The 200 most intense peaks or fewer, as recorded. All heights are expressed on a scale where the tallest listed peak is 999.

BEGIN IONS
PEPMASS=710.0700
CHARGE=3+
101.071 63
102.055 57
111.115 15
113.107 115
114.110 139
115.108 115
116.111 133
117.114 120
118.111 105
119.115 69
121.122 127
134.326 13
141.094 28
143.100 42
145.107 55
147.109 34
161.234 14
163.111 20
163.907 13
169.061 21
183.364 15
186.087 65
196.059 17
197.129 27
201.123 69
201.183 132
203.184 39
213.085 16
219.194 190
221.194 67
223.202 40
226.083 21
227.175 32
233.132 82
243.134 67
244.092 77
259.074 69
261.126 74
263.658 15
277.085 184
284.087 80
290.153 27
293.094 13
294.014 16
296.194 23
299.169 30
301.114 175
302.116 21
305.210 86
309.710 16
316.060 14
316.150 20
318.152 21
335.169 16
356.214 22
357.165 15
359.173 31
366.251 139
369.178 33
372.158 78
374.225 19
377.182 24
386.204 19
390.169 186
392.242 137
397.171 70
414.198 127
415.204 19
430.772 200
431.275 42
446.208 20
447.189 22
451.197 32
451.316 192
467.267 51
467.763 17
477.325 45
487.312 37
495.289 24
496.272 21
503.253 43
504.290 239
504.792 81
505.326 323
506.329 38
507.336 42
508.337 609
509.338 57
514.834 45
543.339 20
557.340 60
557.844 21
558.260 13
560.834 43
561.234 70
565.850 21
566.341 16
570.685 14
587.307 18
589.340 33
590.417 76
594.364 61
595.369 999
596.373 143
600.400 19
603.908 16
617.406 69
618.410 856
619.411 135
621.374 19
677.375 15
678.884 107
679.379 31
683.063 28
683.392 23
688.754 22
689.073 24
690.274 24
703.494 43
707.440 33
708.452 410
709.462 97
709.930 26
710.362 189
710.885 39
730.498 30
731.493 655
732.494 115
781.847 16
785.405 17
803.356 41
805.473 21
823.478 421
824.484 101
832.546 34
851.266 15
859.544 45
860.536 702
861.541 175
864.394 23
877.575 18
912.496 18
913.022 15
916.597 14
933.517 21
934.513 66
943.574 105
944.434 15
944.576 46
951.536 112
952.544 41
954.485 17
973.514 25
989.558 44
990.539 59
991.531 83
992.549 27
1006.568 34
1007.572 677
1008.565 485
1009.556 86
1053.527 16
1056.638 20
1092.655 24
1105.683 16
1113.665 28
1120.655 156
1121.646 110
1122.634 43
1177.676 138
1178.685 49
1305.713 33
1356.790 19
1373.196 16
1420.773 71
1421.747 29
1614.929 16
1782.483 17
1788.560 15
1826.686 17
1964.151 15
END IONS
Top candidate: (itraq8)-SLLLEM(ox)LGQDLSGK(itraq8) (confidence 0.99)
Mods: an iTRAQ 8-plex tag on the N-terminus, oxidation on M6 and an iTRAQ 8-plex tag on K14 | Calculated monoisotopic mass: 2127.2071 Da | Error: -8.9 ppm | Matched intensity: 70% | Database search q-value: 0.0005 | Species: Phaeodactylum tricornutum | Neutral mass: 2127.188 Da | Residues the ladder does not order: none
Peak assignments: 451.316 [y(1) +K(itraq8)] | 508.337 [y(2) +G] | 595.369 [y(3) +S] | 708.452 [y(4) +L] | 823.478 [y(5) +D] | 951.536 [y(6) +Q] | 392.242 [b(1) +(itraq8)-S] | 505.326 [b(2) +L] | 618.410 [b(3) +L] | 731.493 [b(4) +L] | 860.536 [b(5) +E] | 1007.572 [b(6) +M(ox)] | 1120.655 [b(7) +L] | 1177.676 [b(8) +G] | 805.473 [y(5)-H2O] | 934.513 [y(6)-NH3] | 467.267 [y(6)-H2O++] | 467.763 [y(6)-NH3++] | 990.539 [y(7)-H2O] | 991.531 [y(7)-NH3] | 496.272 [y(7)-NH3++] | 487.312 [b(2)-H2O] | 600.400 [b(3)-H2O] | 943.574 [b(6)-CH4SO] | 989.558 [b(6)-H2O] | 590.417 [a(3)] | 703.494 [a(4)] | 832.546 [a(5)] | 1092.655 [a(7)] | 186.087 [int GQ] | 201.123 [int LS] | 227.175 [int LL] | 233.132 [int M(ox)L-CO] | 243.134 [int LE] | 244.092 [int QD] | 259.074 [int EM(ox)-H2O] | 261.126 [int M(ox)L] | 277.085 [int EM(ox)] | 299.169 [int LGQ] | 301.114 [int GQD] | 316.150 [int DLS] | 356.214 [int LLE] | 372.158 [int LEM(ox)-H2O] | 390.169 [int LEM(ox)] | 414.198 [int LGQD] | 446.208 [int M(ox)LGQ] | 447.189 [int EM(ox)LG] | 503.253 [int LLEM(ox)] | 101.071 [immonium Q] | 102.055 [immonium E] | 305.210 [whole tag] | 113.107 [reporter ion] | 114.110 [reporter ion] | 115.108 [reporter ion] | 116.111 [reporter ion] | 117.114 [reporter ion] | 118.111 [reporter ion] | 119.115 [reporter ion] | 121.122 [reporter ion] | 302.116 [int GQD iso1] | 415.204 [int LGQD iso1] | 506.329 [b(2) iso1] | 509.338 [y(2) iso1] | 596.373 [y(3) iso1] | 619.411 [b(3) iso1] | 709.462 [y(4) iso1] | 732.494 [b(4) iso1] | 824.484 [y(5) iso1] | 861.541 [b(5) iso1] | 944.576 [b(6)-CH4SO iso1] | 952.544 [y(6) iso1] | 1178.685 [b(8) iso1]

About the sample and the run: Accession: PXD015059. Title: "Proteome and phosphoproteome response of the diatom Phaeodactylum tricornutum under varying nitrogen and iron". The biological material was derived from Phaeodactylum tricornutum. Recorded for this sample: material: cells. The protease used was trypsin. What were the spectra measured on? LTQ Orbitrap Velos.